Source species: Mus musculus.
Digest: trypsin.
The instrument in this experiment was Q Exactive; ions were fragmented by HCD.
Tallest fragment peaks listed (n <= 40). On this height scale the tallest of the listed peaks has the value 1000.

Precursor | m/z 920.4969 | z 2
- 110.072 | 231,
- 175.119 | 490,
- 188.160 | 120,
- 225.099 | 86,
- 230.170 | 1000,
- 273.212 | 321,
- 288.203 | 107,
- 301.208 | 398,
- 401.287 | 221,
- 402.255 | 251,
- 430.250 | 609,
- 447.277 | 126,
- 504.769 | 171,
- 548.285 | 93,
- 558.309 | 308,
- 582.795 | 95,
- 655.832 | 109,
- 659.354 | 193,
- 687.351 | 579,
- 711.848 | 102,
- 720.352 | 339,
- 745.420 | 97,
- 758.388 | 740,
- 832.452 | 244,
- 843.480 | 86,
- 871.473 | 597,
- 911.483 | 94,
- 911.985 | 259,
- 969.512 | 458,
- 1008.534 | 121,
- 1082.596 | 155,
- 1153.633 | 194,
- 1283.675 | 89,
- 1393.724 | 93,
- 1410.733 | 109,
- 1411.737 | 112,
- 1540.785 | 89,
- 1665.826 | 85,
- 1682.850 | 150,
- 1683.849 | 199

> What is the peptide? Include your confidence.
[TMT6plex]-AEQEAIHSSQEIIR
Confidence: 0.99
Next best: none

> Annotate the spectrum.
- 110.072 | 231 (imm(H)),
- 175.119 | 490 (y1),
- 188.160 | 120 (n/a),
- 225.099 | 86 (internal HS),
- 230.170 | 1000 (cleaved tag),
- 273.212 | 321 (a1),
- 288.203 | 107 (y2),
- 301.208 | 398 (b1),
- 401.287 | 221 (y3),
- 402.255 | 251 (a2),
- 430.250 | 609 (b2),
- 447.277 | 126 (n/a),
- 504.769 | 171 (b7^2),
- 548.285 | 93 (b8^2),
- 558.309 | 308 (b3),
- 582.795 | 95 (b9-H2O^2),
- 655.832 | 109 (b10^2),
- 659.354 | 193 (a4),
- 687.351 | 579 (b4),
- 711.848 | 102 (n/a),
- 720.352 | 339 (b11^2),
- 745.420 | 97 (y6),
- 758.388 | 740 (b5),
- 832.452 | 244 (y7),
- 843.480 | 86 (a6),
- 871.473 | 597 (b6),
- 911.483 | 94 (p-H2O^2),
- 911.985 | 259 (p-NH3^2),
- 969.512 | 458 (y8),
- 1008.534 | 121 (b7),
- 1082.596 | 155 (y9),
- 1153.633 | 194 (y10),
- 1283.675 | 89 (n/a),
- 1393.724 | 93 (n/a),
- 1410.733 | 109 (y12),
- 1411.737 | 112 (y12 13C),
- 1540.785 | 89 (n/a),
- 1665.826 | 85 (n/a),
- 1682.850 | 150 (n/a),
- 1683.849 | 199 (n/a)

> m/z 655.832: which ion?
At m/z 655.832: b10^2, corresponding to the first 10 residues (AEQEAIHSSQ), charge 2+.